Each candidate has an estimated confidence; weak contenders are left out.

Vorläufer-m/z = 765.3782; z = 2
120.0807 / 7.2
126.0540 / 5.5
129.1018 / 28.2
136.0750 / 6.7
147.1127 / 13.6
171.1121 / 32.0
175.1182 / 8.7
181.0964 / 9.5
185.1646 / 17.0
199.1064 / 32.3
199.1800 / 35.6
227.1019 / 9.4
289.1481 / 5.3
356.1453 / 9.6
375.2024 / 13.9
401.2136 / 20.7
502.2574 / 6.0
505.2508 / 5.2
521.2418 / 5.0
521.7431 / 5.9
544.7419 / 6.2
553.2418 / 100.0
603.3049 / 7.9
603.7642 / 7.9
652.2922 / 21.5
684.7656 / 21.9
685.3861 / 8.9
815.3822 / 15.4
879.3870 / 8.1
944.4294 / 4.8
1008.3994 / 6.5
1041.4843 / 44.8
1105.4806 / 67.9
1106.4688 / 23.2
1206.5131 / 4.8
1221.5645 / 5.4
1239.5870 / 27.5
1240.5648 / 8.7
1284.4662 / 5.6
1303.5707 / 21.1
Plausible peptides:
1) LIPTPEEM[Oxidation]TTPER | 99%
Modifications: oxidation on M8 | Chemical formula: C65H108N16O24S | Theoretical neutral mass: 1528.7443 Da | Precursor mass error: -1.6 ppm | Matched intensity: 69% | Protein match: Uncharacterized protein (MEDL_37402, A0A8S3SRC3) | Location: 88-100 | Species: Mytilus edulis | Measured neutral mass: 1528.742 Da | Order taken from the database: P5-E6, E7-M8, P11-E12
Ions assigned: [(175.1182, "y1"), (401.2136, "y3"), (502.2574, "y4"), (603.3049, "y5"), (879.3870, "y7"), (1105.4806, "y9"), (553.2418, "y9++"), (1206.5131, "y10"), (603.7642, "y10++"), (1303.5707, "y11"), (652.2922, "y11++"), (815.3822, "y7-CH4SO"), (944.4294, "y8-CH4SO"), (1041.4843, "y9-CH4SO"), (521.2418, "y9-CH4SO++"), (199.1800, "a2"), (171.1121, "internal PT-CO"), (181.0964, "internal PT-H2O"), (199.1064, "internal PT"), (227.1019, "internal PE"), (356.1453, "internal PEE"), (521.7431, "y9-CH4SO++ isotope")]

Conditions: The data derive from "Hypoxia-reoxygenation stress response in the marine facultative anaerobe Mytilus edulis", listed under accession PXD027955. The sample material stems from Mytilus edulis. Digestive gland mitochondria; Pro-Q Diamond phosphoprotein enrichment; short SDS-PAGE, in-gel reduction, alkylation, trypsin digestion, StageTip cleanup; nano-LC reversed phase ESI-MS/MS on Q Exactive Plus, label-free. Experimental condition: material: digestive gland mitochondria; extract: phosphoprotein enrichment; treatment: normoxic control. The digestion used trypsin.